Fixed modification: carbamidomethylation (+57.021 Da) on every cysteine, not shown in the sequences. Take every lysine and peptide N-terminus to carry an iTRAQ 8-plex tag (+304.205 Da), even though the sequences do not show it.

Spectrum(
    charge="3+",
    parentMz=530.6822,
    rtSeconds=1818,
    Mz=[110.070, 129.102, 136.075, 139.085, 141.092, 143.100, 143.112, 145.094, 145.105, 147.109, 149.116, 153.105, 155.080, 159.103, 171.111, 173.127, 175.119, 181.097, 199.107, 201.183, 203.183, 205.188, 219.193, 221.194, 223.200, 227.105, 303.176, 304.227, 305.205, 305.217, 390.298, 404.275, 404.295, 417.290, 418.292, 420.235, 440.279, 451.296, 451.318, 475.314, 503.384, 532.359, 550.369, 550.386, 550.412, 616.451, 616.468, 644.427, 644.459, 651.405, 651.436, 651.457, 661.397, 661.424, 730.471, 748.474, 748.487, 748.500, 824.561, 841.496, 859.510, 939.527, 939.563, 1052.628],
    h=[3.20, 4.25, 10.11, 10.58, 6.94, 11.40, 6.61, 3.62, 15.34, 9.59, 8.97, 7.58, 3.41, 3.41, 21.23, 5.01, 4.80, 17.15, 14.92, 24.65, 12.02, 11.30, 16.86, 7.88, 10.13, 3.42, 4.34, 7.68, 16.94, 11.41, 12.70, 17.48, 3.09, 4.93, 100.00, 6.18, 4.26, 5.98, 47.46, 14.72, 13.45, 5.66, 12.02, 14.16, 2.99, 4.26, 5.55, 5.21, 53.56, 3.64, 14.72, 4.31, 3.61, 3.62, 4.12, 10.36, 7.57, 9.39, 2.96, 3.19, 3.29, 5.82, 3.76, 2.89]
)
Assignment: LLLPTPTVK [98%]
PTMs: only the fixed ones | Calculated mass: 1589.0377 Da | Mass error: -8.1 ppm | Share of listed intensity explained: 39% | Protein: SAP domain-containing protein (CCAR1, A0ABI7XTY3) | Organism: Felis catus | Neutral mass: 1589.025 Da
Peak identities: b1+ = 418.292; b3+ = 644.459; y1+ = 451.318; y3+ = 651.436; y2+ = 550.386; a2+ = 503.384; a1+ = 390.298; y4+ = 748.487; a3+ = 616.468; y4-H2O+ = 730.471; b5-H2O+ = 824.561

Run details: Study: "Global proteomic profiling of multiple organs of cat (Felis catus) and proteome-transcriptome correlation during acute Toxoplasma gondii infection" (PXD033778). Sampled organism(s): Felis catus. Sample conditions: time: 7 days post-infection. The peptides come from proteins digested with trypsin. The spectra were recorded on TripleTOF 5600.